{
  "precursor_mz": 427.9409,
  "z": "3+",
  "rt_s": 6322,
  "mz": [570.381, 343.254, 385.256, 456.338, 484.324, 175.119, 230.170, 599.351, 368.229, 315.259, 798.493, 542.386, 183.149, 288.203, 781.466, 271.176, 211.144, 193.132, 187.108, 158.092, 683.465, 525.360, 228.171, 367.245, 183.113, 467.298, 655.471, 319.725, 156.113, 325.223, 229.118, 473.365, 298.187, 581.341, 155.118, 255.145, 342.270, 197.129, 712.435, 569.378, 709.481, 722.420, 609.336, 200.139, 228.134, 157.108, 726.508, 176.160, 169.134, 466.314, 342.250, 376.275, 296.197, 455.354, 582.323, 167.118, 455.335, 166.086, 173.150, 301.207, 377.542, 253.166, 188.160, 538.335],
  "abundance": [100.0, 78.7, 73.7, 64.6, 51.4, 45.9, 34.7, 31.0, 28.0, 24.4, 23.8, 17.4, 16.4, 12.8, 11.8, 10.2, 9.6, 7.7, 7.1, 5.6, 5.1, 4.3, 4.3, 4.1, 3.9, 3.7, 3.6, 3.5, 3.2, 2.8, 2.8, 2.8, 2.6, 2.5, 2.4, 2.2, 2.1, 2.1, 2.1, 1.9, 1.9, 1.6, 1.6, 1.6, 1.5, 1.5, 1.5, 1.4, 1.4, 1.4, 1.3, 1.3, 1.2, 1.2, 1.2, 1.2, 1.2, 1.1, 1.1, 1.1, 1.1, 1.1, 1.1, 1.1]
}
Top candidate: (+229.16)-LLNIDVPLR (0.99)
Mods: a TMT 6/10/11-plex tag on the N-terminus | Precursor mass error: -0.8 ppm | Share of listed intensity explained: 91% | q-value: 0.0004 | Source protein: Complex I-49kD (ND-49, Q9V4E0) | Protein's organism: Drosophila melanogaster
Labelled peaks: 570.381 -> b3 | 343.254 -> b1 | 385.256 -> y3 | 456.338 -> b2 | 484.324 -> y4 | 175.119 -> y1 | 230.170 -> whole tag | 599.351 -> y5 | 368.229 -> y3-NH3 | 315.259 -> a1 | 798.493 -> b5 | 542.386 -> a3 | 183.149 -> PL-CO internal | 288.203 -> y2 | 781.466 -> b5-NH3 | 271.176 -> y2-NH3 | 211.144 -> PL internal | 193.132 -> y3^2+ | 158.092 -> y1-NH3 | 683.465 -> b4 | 367.245 -> y3-H2O | 467.298 -> y4-NH3 | 655.471 -> a4 | 229.118 -> ID internal | 581.341 -> y5-H2O | 197.129 -> VP internal | 712.435 -> y6 | 200.139 -> LN-CO internal | 228.134 -> LN internal | 157.108 -> y1-H2O | 169.134 -> VP-CO internal | 466.314 -> y4-H2O | 582.323 -> y5-NH3

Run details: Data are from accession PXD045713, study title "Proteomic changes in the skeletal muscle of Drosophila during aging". organism=Drosophila melanogaster. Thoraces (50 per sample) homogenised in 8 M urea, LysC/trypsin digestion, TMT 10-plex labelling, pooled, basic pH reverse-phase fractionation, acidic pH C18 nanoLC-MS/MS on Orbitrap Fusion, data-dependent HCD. Sample conditions: run type: fraction series; strain: w1118; material: thorax (skeletal muscle), male; mixed conditions: age 1 week and 8 weeks; fraction: 8. The proteins were cleaved with trypsin. Spectra from Orbitrap Fusion, fragmentation method HCD.